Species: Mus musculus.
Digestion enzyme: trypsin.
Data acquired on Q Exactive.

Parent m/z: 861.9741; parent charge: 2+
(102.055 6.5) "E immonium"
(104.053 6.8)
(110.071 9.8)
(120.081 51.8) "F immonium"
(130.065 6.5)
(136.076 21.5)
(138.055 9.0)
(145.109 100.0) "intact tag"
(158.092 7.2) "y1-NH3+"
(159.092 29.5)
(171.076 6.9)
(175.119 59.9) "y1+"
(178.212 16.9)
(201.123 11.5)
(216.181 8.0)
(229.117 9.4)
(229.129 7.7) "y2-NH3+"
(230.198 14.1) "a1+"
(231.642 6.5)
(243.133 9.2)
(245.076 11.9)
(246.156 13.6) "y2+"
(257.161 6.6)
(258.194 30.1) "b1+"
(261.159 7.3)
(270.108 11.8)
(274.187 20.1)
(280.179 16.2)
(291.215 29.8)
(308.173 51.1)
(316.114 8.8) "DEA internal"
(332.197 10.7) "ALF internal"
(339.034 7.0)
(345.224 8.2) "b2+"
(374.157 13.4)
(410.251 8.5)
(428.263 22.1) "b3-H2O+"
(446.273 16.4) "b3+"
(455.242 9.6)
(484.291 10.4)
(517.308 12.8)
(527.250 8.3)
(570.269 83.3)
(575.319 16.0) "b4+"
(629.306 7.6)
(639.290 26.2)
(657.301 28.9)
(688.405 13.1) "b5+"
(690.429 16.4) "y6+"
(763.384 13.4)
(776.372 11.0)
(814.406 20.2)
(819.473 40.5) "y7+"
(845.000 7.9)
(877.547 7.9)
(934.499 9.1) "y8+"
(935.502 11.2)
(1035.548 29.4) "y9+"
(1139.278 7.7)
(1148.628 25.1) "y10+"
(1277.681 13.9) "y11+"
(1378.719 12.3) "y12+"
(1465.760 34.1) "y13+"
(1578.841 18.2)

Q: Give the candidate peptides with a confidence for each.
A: {"[iTRAQ4plex]-ISTELTDEALFIAR": 0.99}

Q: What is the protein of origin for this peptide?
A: CDIP transferase, opposite strand (Cdiptos, A0A1D5RM53), residues 39 to 52.